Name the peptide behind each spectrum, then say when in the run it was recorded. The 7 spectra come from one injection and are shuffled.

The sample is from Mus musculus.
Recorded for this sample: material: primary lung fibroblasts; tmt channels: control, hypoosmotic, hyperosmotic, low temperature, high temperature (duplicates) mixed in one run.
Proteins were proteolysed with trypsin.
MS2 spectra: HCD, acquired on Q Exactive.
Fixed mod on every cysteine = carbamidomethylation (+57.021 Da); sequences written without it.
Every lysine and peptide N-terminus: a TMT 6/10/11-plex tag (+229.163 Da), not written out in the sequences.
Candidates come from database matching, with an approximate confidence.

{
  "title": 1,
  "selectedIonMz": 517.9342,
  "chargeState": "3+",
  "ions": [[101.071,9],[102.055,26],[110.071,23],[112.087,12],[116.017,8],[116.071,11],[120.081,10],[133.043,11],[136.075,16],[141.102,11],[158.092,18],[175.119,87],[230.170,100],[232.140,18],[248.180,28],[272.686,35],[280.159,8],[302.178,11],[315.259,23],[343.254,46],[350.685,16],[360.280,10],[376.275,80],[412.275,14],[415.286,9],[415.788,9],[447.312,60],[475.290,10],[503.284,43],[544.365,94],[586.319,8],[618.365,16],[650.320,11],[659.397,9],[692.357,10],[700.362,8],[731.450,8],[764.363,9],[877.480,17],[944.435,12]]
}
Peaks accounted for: cleaved tag 230.170; y3+ 544.365; y1+ 376.275; y2+ 447.312; b1+ 343.254; b2+ 503.284; y3++ 272.686; imm E 102.055; a1+ 315.259; b6-CH4SO+ 944.435; b3+ 650.320; imm C(cam) 133.043; a2+ 475.290; b4+ 764.363; y4+ 659.397; b3-CH4SO+ 586.319; b4-CH4SO+ 700.362
Leading candidate: ICM(ox)NEDPAK (0.99)
tR = 61.5 min

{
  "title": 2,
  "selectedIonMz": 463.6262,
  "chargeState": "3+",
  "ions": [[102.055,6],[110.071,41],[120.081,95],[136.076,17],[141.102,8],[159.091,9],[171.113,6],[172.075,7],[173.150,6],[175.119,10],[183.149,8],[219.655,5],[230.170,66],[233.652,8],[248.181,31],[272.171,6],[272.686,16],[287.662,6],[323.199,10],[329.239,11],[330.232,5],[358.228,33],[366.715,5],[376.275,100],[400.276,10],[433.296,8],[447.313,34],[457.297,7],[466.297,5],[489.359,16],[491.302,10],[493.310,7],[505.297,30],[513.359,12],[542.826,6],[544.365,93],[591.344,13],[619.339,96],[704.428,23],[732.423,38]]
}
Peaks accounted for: y1+ 376.275; b3+ 619.339; imm F 120.081; y3+ 544.365; cleaved tag 230.170; b4+ 732.423; y2+ 447.313; b1+ 358.228; b2+ 505.297; a4+ 704.428; y3++ 272.686; a3+ 591.344; a1+ 330.232
Leading candidate: QFNLIPAK (0.99)
tR = 117.0 min

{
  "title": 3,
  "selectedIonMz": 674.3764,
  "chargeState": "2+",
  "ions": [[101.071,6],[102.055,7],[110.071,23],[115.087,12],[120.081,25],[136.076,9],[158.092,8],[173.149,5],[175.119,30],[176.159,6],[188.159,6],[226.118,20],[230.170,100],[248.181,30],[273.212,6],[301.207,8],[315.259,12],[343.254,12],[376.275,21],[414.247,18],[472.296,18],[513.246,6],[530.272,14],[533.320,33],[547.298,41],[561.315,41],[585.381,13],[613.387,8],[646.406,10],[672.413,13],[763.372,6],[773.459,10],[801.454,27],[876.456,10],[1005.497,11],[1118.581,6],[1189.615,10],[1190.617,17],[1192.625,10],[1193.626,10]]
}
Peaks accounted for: cleaved tag 230.170; y4+ 547.298; y1+ 175.119; b5+ 801.454; imm F 120.081; b2+ 472.296; y4-NH3+ 530.272; b3+ 585.381; b4+ 672.413; a1+ 315.259; b1+ 343.254; y8+ 1005.497; y7+ 876.456; a5+ 773.459; y1-NH3+ 158.092; imm E 102.055; imm Q 101.071; y6+ 763.372
Leading candidate: LELSEPQFR (0.99)
tR = 103.0 min

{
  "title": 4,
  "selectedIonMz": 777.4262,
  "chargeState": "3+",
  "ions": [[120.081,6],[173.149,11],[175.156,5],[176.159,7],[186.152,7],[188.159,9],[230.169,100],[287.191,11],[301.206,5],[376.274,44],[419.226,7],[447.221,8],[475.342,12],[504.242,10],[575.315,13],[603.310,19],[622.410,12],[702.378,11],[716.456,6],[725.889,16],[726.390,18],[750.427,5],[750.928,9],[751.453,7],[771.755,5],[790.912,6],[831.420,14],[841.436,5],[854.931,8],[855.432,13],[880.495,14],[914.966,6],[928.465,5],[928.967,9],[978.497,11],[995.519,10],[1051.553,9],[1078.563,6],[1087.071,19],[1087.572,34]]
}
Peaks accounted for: cleaved tag 230.169; y1+ 376.274; b4+ 603.310; b9++ isotope 726.390; b9++ 725.889; b6+ 831.420; y5+ 880.495; b11++ isotope 855.432; a4+ 575.315; y3+ 622.410; y2+ 475.342; b5+ 702.378; b7+ 978.497; b1+ 287.191; b3+ 504.242; y6+ 995.519; b12++ isotope 928.967; b11++ 854.931; b2+ 447.221; y4+ 751.453; a2+ 419.226; imm F 120.081; prec-NH3+++ 771.755; b12++ 928.465; y8++ 750.427
Leading candidate: GCGVVEFKDEEFVK (0.99)
tR = 115.1 min

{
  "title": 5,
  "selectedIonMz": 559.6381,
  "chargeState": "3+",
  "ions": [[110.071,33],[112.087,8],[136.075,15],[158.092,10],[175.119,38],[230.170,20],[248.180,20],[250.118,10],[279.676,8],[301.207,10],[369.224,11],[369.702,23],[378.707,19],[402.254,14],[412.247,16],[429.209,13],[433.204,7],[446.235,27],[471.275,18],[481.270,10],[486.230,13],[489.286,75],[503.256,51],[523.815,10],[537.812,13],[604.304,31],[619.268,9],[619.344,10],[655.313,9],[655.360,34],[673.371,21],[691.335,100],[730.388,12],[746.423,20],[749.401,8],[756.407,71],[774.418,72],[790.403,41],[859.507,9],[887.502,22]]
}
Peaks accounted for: y7+ 691.335; b3+ 489.286; b6+ 774.418; b6-H2O+ 756.407; y5+ 503.256; y8+ 790.403; y1+ 175.119; b5-H2O+ 655.360; y6+ 604.304; y4+ 446.235; b7+ 887.502; b5+ 673.371; cleaved tag 230.170; a6+ 746.423; b3-H2O+ 471.275; b2+ 402.254; y4-NH3+ 429.209; y5-NH3+ 486.230; b1+ 301.207; y1-NH3+ 158.092; a7+ 859.507; imm R-NH3 112.087
Leading candidate: ATSPSTLVSTGPSSR (0.99)
tR = 63.9 min

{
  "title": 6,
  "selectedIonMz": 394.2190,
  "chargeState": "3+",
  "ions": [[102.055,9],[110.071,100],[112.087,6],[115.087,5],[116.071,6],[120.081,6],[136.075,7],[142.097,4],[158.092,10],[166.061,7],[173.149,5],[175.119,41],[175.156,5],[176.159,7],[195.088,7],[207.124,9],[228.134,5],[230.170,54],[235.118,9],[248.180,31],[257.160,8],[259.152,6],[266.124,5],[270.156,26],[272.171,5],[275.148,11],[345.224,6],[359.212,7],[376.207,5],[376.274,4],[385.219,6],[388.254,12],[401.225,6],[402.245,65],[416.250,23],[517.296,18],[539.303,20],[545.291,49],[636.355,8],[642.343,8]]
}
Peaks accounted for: imm H 110.071; y4+ 402.245; cleaved tag 230.170; b2+ 545.291; y1+ 175.119; y5++ 270.156; b1+ 416.250; y5+ 539.303; a2+ 517.296; a1+ 388.254; y1-NH3+ 158.092; int. PH-CO 207.124; int. PH 235.118; imm E 102.055; b3+ 642.343; y2-NH3+ 257.160; y6+ 636.355; int. HG 195.088; imm R-NH3 112.087; y3+ 345.224; y4-NH3+ 385.219; int. HGA 266.124; int. GAV 228.134
Leading candidate: WEPHGAVR (0.99)
tR = 54.2 min

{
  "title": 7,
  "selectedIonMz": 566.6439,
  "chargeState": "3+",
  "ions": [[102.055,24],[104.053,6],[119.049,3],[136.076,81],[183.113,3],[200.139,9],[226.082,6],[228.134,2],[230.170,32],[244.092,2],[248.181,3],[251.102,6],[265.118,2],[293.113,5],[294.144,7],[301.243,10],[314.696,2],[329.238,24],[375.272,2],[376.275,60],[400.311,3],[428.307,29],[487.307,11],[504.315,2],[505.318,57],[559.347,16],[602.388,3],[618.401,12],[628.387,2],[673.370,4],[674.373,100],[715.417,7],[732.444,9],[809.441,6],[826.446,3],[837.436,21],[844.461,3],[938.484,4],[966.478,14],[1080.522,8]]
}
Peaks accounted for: b4+ 674.373; imm Y 136.076; y1+ 376.275; y2+ 505.318; cleaved tag 230.170; b2+ 428.307; imm E 102.055; b1+ 329.238; b5+ 837.436; b3+ 559.347; b6+ 966.478; y3+ 618.401; y2-H2O+ 487.307; a1+ 301.243; y4+ 732.444; int. NL-CO 200.139; b7+ 1080.522; y4-NH3+ 715.417; int. EN-H2O 226.082; imm M 104.053; a5+ 809.441; int. YE 293.113; a6+ 938.484; a2+ 400.311; y5-NH3+ 844.461; int. NL 228.134; int. YE-CO 265.118; int. EN 244.092
Leading candidate: VVMDYENLEK (0.99)
tR = 110.8 min